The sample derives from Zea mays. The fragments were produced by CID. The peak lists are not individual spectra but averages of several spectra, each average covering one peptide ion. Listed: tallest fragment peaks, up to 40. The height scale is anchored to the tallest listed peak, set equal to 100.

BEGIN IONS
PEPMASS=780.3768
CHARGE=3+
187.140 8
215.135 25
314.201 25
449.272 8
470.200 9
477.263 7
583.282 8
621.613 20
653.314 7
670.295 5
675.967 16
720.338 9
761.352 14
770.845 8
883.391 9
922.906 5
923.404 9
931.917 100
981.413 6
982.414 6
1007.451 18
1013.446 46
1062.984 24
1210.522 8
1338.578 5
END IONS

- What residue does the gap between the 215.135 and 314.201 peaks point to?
  A residue mass of 99.068, that of valine (V), matches the observed gap of 99.066.

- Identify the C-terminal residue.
  Lysine, K.

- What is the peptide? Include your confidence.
  TLVYPNEALQTQC[Carbamidomethyl]THLYC[Carbamidomethyl]K (99%)

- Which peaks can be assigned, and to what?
  a2 = 187.140, b2 = 215.135, b3 = 314.201, a4 = 449.272, y3 = 470.200, b4 = 477.263, y4 = 583.282, internal-PNEALQ = 653.314, y16^3 = 675.967, y5 = 720.338, y14^2 = 883.391, y15-H2O^2 = 922.906, y15-NH3^2 = 923.404, y15^2 = 931.917, y7 = 981.413, y7 isotope = 982.414, y16^2 = 1013.446, y17^2 = 1062.984, y9 = 1210.522, y10 = 1338.578